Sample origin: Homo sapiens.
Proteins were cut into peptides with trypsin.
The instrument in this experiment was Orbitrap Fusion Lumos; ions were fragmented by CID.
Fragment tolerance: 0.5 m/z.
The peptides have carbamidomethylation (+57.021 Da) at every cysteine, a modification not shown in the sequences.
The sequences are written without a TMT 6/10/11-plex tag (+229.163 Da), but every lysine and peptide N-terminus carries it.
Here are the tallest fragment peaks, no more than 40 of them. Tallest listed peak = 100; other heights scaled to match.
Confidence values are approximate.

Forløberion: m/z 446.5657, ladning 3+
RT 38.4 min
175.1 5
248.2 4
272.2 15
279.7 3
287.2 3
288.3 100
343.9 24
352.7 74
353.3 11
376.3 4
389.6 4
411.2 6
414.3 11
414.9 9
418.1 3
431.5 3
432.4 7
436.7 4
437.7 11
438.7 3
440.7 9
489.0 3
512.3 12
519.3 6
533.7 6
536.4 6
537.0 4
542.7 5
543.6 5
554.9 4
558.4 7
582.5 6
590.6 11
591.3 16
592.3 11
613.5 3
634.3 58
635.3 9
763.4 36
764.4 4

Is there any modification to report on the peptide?
No.

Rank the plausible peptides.
1. AMSDEFRPR: 0.99

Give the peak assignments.
175.1 = y1, 272.2 = y2, 288.3 = y4 2+, 343.9 = y5-H2O 2+, 352.7 = y5 2+, 411.2 = y3-NH3, 414.3 = b2-H2O, 432.4 = b2, 440.7 = precursor-H2O 3+, 533.7 = b7 2+, 582.5 = b8 2+, 634.3 = b4, 635.3 = b4 isotope, 763.4 = b5, 764.4 = b5 isotope

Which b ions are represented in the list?
b2, b4, b5, b7 and b8.

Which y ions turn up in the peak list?
y1, y2, y4 and y5.

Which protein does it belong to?
Insulin receptor substrate 1 (IRS1, P35568), residues 259 to 267.

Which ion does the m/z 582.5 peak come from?
m/z 582.5 represents b8 2+, namely the first 8 residues (AMSDEFRP), charge 2+.